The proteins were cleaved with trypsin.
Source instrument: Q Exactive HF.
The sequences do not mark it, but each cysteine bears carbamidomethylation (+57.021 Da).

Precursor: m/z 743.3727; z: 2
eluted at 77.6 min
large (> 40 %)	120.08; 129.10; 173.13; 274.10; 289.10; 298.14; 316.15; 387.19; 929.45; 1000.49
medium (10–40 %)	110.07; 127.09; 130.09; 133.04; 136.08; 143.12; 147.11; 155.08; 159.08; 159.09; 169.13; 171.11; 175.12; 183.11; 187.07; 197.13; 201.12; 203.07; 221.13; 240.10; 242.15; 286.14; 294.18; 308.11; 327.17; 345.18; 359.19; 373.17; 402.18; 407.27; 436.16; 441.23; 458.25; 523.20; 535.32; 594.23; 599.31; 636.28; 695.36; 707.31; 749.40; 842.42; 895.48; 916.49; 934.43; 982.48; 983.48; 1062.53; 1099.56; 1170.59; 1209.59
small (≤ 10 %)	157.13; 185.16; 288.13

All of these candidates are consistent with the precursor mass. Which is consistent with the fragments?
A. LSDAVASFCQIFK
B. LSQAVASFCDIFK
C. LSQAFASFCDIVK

It is A, LSDAVASFCQIFK. b and y ions matched: 13 for A, 4 for B and 2 for C.

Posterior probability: 99%
What each peak is:
  120.08 imm(F)
  129.10 y1-H2O
  130.09 y1-NH3
  133.04 imm(C(cam))
  143.12 int(AV-CO)
  147.11 y1
  159.08 int(AS)
  171.11 int(AV)
  173.13 a2
  183.11 b2-H2O
  187.07 int(DA)
  201.12 b2
  203.07 int(SD)
  242.15 int(QI)
  274.10 int(SDA)
  286.14 int(DAV)
  289.10 int(CQ)
  294.18 y2
  298.14 b3-H2O
  308.11 int(FC)
  316.15 b3
  359.19 a4
  373.17 int(SDAV)
  387.19 b4
  402.18 int(CQI)
  407.27 y3
  436.16 int(FCQ)
  523.20 int(SFCQ)
  535.32 y4
  695.36 y5
  842.42 y6
  929.45 y7
  982.48 y8-H2O
  983.48 y8-H2O 13C
  1000.49 y8
  1099.56 y9
  1170.59 y10